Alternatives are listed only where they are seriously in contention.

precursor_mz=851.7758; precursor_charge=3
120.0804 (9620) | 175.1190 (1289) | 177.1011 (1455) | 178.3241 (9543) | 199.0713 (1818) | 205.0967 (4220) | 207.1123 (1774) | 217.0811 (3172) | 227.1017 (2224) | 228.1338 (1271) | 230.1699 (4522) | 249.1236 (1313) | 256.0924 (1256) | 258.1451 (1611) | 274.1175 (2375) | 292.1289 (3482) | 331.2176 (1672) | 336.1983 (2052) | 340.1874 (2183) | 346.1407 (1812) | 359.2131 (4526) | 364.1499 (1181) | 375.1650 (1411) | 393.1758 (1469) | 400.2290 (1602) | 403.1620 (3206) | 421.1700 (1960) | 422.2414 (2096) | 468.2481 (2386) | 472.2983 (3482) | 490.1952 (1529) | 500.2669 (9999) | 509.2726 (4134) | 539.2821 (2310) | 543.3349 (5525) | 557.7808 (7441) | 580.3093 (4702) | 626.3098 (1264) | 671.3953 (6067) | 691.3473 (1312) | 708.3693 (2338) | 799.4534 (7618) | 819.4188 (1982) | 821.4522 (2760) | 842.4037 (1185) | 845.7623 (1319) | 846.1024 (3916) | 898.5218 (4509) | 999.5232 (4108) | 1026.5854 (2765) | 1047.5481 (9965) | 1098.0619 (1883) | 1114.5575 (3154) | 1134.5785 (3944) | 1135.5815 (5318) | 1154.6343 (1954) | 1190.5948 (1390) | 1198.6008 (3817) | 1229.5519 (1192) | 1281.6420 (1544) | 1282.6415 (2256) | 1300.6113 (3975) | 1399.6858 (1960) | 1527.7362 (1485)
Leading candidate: (tmt)-ELAQQVQQVADDYGK(tmt)C(cam)SR (prob. 0.99)
Elemental formula: C102[13C]8H179N29[15N]2O36S; Precursor mass error: -0.1 ppm; Share of listed intensity explained: 42%; Bonds covered: 12 of 17; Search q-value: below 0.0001; From protein: Probable ATP-dependent RNA helicase DDX17 (DDX17, Q92841); Location: 255-272; Measured neutral mass: 2552.306 Da; Residues whose order the peaks leave open: A10-D11, Y13-S17
Peak assignments: 175.1190 = y1, 228.1338 = int QV, 230.1699 = tag ion, 331.2176 = a1, 359.2131 = b1, 472.2983 = b2, 500.2669 = y6^2, 543.3349 = b3, 557.7808 = y7^2, 671.3953 = b4, 691.3473 = y10-H2O^2, 799.4534 = b5, 846.1024 = p-NH3^3, 898.5218 = b6, 999.5232 = y6, 1026.5854 = b7, 1098.0619 = y17^2, 1114.5575 = y7, 1154.6343 = b8, 1300.6113 = y9, 1399.6858 = y10, 1527.7362 = y11

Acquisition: Sample organism: Homo sapiens. Experimental condition: material: cultured cells. The digest was prepared with trypsin. Instrument: Orbitrap Fusion Lumos, HCD.